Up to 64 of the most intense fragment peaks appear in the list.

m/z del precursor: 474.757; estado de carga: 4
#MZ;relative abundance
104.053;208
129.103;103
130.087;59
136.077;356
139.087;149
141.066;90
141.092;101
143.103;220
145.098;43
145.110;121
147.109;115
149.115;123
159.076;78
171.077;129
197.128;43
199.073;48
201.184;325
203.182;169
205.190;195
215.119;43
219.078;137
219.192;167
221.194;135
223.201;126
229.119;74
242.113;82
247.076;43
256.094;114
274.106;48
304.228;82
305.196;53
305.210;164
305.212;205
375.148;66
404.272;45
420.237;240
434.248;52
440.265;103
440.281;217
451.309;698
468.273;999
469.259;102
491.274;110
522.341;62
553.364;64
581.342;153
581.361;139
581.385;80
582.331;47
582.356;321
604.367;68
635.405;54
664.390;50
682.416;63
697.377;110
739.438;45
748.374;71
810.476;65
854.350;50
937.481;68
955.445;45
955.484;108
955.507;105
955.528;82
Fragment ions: 468.273 -> b1+; 451.309 -> y1+; 136.077 -> imm. Y; 582.356 -> y2+; 440.281 -> a1+; 104.053 -> imm. M; 305.212 -> tag ion; 581.361 -> b2+; 219.078 -> int(DM-CO); 256.094 -> int(GTD-H2O); 697.377 -> y3+; 955.507 -> b6+; 141.066 -> int(TG-H2O); 159.076 -> int(TG); 229.119 -> int(LD); 937.481 -> b6-H2O+; 810.476 -> y4+; 553.364 -> a2+; 682.416 -> b3+; 664.390 -> b3-H2O+; 274.106 -> int(GTD); 739.438 -> b4+; 247.076 -> int(DM)
Top candidate: (+304.21)-YITGTDMLDMK(+304.21)
Posterior probability: 0.99
Mods: an iTRAQ 8-plex tag on the N-terminus and an iTRAQ 8-plex tag on K11 | Theoretical neutral mass: 1894.9994 Da | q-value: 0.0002 | Protein: GOLD domain-containing protein (TMED5, A0ABI7XS78) | Taxon: Felis catus | Precursor neutral mass: 1894.999 Da | Stretches of unproven order: T5-D6

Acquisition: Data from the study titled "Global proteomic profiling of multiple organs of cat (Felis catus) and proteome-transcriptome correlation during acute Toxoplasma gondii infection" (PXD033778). Taxon: Felis catus. enzyme=trypsin. What were the spectra measured on? TripleTOF 5600.